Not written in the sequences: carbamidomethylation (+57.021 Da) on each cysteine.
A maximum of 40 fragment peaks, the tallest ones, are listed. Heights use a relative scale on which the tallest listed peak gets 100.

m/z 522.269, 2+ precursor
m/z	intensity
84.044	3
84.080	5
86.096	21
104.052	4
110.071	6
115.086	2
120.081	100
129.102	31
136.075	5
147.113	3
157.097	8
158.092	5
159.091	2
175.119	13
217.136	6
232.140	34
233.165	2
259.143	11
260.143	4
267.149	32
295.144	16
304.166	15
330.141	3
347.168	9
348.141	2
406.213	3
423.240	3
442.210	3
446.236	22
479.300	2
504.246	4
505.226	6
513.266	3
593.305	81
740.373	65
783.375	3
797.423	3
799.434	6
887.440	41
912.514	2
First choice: GVFFFVDGR
P(correct): 0.99
Mods: none | Chemical formula: C51H70N12O12 | Share of listed intensity explained: 81% | Bonds covered: 7 of 8 | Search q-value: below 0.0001 | Species: Toxoplasma gondii
Ions assigned: 175.119 = y(1), 232.140 = y(2), 347.168 = y(3), 446.236 = y(4), 593.305 = y(5), 740.373 = y(6), 887.440 = y(7), 157.097 = b(2), 304.166 = b(3), 158.092 = y(1)-NH3, 330.141 = y(3)-NH3, 129.102 = a(2), 513.266 = p-H2O^2+, 267.149 = internal-FF-CO, 295.144 = internal-FF, 442.210 = internal-FFF, 120.081 = Imm-F

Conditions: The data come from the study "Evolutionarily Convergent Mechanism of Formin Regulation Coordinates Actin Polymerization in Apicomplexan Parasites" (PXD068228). Species sampled: Toxoplasma gondii ME49. Experimental condition: strain: ME49; extract: in-gel tryptic digest. The enzyme used for digestion was trypsin. Acquisition instrument: Orbitrap Eclipse.